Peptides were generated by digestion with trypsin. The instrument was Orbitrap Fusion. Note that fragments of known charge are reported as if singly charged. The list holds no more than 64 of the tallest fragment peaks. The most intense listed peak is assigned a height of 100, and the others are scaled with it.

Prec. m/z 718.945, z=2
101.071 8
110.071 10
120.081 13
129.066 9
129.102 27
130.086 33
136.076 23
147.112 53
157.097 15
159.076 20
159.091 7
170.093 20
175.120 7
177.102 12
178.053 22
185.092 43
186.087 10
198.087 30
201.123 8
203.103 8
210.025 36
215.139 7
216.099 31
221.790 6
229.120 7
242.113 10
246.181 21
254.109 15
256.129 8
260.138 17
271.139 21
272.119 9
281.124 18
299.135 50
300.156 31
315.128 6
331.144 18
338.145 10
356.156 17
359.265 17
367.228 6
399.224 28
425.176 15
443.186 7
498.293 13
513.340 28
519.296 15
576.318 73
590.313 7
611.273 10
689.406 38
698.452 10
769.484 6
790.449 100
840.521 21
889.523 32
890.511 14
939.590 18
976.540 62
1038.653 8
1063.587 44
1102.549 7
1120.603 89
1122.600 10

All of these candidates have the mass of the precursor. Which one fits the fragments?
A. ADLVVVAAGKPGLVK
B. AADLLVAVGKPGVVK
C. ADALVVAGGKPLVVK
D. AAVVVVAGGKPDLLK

A (ADLVVVAAGKPGLVK).

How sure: 99%
Annotation:
y1: 147.112
y2: 246.181
y3: 359.265
y5: 513.340
y7: 698.452
y8: 769.484
y9: 840.521
y10: 939.590
y11: 1038.653
b3: 300.156
b4: 399.224
b5: 498.293
y1-H2O: 129.102
y1-NH3: 130.086
a2: 159.076